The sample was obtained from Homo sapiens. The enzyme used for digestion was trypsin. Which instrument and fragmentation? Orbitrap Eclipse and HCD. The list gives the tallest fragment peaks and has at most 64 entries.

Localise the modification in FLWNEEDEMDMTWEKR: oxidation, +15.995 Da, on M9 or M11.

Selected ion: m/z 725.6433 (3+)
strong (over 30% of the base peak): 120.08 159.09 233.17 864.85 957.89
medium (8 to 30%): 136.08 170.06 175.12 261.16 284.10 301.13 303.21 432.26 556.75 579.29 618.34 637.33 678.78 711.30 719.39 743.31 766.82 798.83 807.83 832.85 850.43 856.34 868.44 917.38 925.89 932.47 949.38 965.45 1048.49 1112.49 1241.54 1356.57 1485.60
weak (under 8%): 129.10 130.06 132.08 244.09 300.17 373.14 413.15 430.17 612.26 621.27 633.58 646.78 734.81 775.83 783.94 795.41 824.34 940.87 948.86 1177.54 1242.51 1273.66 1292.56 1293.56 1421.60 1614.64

The residue carrying it is M9: FLWNEEDEM[+15.9949]DMTWEKR. Agreement with y6 at 850.43 and y7 at 965.45 is found for M9 but not for M11.

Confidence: 99%
Interpreted peaks: y1 at 175.12 | y2 at 303.21 | y3 at 432.26 | y4 at 618.34 | y5 at 719.39 | y6 at 850.43 | y7 at 965.45 | y8 at 1112.49 | y8²⁺ at 556.75 | y9 at 1241.54 | y9²⁺ at 621.27 | y10 at 1356.57 | y10²⁺ at 678.78 | y11 at 1485.60 | y11²⁺ at 743.31 | y12 at 1614.64 | y12²⁺ at 807.83 | y13²⁺ at 864.85 | y14²⁺ at 957.89 | b2 at 261.16 | y8-CH4SO at 1048.49 | y9-CH4SO at 1177.54 | y9-H2O²⁺ at 612.26 | y10-CH4SO at 1292.56 | y10-CH4SO²⁺ at 646.78 | y11-CH4SO at 1421.60 | y11-CH4SO²⁺ at 711.30 | y12-CH4SO²⁺ at 775.83 | y12-H2O²⁺ at 798.83 | y13-CH4SO²⁺ at 832.85 | y13-NH3²⁺ at 856.34 | y14-CH4SO²⁺ at 925.89 | y14-NH3²⁺ at 949.38 | a2 at 233.17 | internal-NE at 244.09 | internal-LW at 300.17 | internal-WN at 301.13 | internal-NEE at 373.14 | internal-WNE at 430.17 | immonium F at 120.08 | immonium W at 159.09 | y10-CH4SO 13C at 1293.56